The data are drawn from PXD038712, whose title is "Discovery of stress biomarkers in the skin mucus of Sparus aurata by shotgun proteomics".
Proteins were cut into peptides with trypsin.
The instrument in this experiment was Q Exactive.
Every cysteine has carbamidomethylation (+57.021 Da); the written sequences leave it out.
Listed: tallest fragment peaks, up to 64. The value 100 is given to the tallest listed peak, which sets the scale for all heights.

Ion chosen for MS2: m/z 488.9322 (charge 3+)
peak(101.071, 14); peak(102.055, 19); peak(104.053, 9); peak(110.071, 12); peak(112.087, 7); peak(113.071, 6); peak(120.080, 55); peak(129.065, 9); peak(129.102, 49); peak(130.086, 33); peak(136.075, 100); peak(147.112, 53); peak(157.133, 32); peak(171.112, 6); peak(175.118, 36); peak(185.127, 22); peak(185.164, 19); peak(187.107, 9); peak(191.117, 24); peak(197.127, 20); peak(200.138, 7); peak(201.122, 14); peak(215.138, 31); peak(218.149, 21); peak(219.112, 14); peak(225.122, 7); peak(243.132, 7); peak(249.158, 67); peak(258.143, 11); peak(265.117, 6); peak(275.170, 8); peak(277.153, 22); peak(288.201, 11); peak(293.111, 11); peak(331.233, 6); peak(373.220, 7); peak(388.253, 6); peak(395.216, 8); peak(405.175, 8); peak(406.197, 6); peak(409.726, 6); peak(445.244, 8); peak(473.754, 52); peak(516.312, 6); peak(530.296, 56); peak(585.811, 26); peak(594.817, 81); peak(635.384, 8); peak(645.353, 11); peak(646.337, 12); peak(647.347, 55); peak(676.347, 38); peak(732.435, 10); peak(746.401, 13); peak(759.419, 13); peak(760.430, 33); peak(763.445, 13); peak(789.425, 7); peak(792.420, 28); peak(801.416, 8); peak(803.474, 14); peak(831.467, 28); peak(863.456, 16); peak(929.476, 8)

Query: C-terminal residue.
Arginine [R].

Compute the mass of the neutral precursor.
Result 1463.775 Da; calc: (m/z − 1.00728) × 3.

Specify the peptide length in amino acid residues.
13 residues.

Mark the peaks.
175.118 (y1), 409.726 (y7(2+)), 445.244 (y8(2+)), 473.754 (y9(2+)), 530.296 (y10(2+)), 594.817 (y11(2+)), 676.347 (y12(2+)), 277.153 (b2), 406.197 (b3), 801.416 (y7-NH3), 929.476 (y9-NH3), 585.811 (y11-H2O(2+)), 249.158 (a2), 101.071 (GA-CO internal), 129.065 (GA internal), 171.112 (IG internal), 215.138 (EI-CO internal), 225.122 (EI-H2O internal), 243.132 (EI internal), 265.117 (YE-CO internal), 293.111 (YE internal), 102.055 (immonium E), 112.087 (immonium R-NH3), 136.075 (immonium Y)

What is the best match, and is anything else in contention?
{"LYEIGAGTSEIRR": "99%"}

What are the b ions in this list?
b2 and b3.